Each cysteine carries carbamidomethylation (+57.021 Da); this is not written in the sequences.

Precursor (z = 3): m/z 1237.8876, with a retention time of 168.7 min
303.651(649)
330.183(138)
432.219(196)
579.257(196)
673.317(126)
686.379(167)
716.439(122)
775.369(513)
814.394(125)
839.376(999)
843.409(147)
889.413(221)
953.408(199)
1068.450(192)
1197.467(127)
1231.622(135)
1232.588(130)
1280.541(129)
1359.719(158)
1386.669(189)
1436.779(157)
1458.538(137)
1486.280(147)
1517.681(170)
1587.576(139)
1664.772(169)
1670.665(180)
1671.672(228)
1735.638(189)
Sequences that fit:
1. EVNAESALKEVTDMFVTLFENM(ox)EDNPYM(ox)QER, strong, 90%
Modified residues: oxidation on M22 and oxidation on M28
Molecular formula: C158H243N39O58S3
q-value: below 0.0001
Neutral mass: 3710.641 Da
Order not fixed by the main ion series: E1-L8, K9-D13, M14-F15, V16-F19, N21-M22, P26-Y27, Q29-R31
Fragment ions:
ion	m/z
y3+	432.219
y4+	579.257
y6+	839.376
y7+	953.408
y8+	1068.450
y9+	1197.467
y11+	1458.538
y12+	1587.576
b8+	814.394
b13+	1386.669
b15+	1664.772
y6-CH4SO+	775.369
y7-CH4SO+	889.413
y13-CH4SO+	1670.665
y13-CH4SO+ isotope	1671.672

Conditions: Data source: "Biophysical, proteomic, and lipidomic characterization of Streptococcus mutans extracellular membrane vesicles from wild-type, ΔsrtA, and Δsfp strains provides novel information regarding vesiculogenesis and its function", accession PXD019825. In terms of species, the sample is from Streptococcus mutans serotype C. Experimental condition: material: cytoplasmic membrane; medium: Terleckyj defined medium; genotype: srtA deletion. Digestion enzyme: trypsin. Recorded on Q Exactive HF.